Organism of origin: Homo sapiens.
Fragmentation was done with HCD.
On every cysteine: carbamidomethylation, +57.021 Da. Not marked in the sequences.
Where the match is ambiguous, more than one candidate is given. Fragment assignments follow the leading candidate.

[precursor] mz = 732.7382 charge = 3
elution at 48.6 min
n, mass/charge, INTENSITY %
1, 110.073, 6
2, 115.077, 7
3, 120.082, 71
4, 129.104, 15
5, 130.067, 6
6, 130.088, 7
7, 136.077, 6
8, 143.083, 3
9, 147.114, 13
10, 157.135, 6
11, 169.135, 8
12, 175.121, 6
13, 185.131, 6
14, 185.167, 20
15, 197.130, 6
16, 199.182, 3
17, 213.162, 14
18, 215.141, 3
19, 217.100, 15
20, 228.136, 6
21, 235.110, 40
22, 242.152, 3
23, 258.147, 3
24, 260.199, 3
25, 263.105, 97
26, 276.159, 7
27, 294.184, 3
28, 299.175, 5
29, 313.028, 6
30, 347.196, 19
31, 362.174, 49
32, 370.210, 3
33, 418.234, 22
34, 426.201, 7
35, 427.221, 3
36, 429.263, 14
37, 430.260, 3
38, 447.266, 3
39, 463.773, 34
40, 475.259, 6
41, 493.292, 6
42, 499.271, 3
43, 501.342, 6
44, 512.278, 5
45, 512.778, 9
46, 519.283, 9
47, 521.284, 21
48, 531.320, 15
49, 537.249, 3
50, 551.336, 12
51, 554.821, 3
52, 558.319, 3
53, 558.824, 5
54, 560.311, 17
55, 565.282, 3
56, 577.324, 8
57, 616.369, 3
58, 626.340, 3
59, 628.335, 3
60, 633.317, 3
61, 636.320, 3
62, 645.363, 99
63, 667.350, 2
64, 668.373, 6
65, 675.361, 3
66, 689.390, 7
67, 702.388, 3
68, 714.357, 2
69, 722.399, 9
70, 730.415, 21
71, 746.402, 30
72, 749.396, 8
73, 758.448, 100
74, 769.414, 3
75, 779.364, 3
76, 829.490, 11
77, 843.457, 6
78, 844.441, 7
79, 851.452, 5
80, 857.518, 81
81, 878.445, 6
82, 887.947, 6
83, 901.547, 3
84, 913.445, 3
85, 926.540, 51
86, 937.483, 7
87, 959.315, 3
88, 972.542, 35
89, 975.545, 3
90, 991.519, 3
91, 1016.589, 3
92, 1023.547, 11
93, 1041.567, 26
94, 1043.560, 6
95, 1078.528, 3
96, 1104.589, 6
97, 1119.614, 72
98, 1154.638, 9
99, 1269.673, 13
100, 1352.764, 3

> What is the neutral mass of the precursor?
2195.193 Da, calculated as (m/z − 1.00728) × 3.

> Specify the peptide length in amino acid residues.
The peptide is 20 residues long.

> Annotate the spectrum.
147.114 (y1 +K), 276.159 (y2 +E), 347.196 (y3 +A), 418.234 (y4 +A), 531.320 (y5 +L), 645.363 (y6 +N), 758.448 (y7 +I), 857.518 (y8 +V), 429.263 (y8^2), 972.542 (y9 +D), 1119.614 (y10 +F), 560.311 (y10^2), 475.259 (b9^2), 129.104 (y1-H2O), 130.088 (y1-NH3), 258.147 (y2-H2O), 628.335 (y6-NH3), 143.083 (internal-AA), 185.167 (internal-VI-CO), 213.162 (internal-VI), 228.136 (internal-IN), 235.110 (internal-FD-CO), 263.105 (internal-FD), 299.175 (internal-NLA), 362.174 (internal-FDV), 370.210 (internal-NLAA), 120.082 (immonium F), 136.077 (immonium Y)

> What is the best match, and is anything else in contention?
SGKVVDIYSKFDVINLAAEK (98%)
Likely interfering peptide: LAQAHPAGPPTLDPVNDLQLK (3+, m/z 732.40): 185.131 (b2), 260.199 (y2), 501.342 (y4), 521.284 (b5), 616.369 (y5), 730.415 (y6), 746.402 (b8), 829.490 (y7), 843.457 (b9), 926.540 (y8), 1041.567 (y9), 1154.638 (b12), 1269.673 (b13), 1352.764 (y12)